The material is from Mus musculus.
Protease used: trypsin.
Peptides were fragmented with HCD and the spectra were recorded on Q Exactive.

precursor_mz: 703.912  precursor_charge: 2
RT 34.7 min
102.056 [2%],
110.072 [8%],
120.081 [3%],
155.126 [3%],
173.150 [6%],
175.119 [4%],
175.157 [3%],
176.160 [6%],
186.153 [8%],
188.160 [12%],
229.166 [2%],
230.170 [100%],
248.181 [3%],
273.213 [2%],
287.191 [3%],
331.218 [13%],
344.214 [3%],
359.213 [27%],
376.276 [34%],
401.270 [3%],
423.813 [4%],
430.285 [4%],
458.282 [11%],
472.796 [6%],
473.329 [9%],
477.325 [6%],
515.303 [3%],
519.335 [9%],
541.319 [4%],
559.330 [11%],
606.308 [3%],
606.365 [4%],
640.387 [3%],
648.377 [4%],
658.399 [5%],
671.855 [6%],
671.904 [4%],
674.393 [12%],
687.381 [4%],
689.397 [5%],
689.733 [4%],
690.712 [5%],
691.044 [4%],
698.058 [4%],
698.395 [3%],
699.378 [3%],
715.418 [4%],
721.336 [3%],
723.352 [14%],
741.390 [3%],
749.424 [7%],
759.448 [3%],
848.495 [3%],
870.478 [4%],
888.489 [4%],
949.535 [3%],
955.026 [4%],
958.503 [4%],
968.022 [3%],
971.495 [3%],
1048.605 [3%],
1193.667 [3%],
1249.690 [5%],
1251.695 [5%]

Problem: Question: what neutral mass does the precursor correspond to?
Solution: 1405.809 Da [(m/z − 1.00728) × 2].

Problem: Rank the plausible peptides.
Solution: [+229.1629]-EVTVTEE[+14.0157]K[+229.1629]
Conf.: 0.90

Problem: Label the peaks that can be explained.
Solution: 376.276 is y1, 519.335 is y2, 648.377 is y3, 749.424 is y4, 848.495 is y5, 949.535 is y6, 1048.605 is y7, 359.213 is b1, 458.282 is b2, 559.330 is b3, 658.399 is b4, 759.448 is b5, 888.489 is b6, 541.319 is b3-18, 640.387 is b4-18, 870.478 is b6-18, 331.218 is a1, 430.285 is a2, 102.056 is E immonium, 230.170 is whole tag

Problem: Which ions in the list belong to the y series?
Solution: y1, y2, y3, y4, y5, y6 and y7.

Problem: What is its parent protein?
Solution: Titin (Ttn, A2ASS6), residues 10592 to 10599.

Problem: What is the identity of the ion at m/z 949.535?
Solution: Assignment for m/z 949.535: y6, i.e. the last 6 residues (TVTEEK), charge 1+.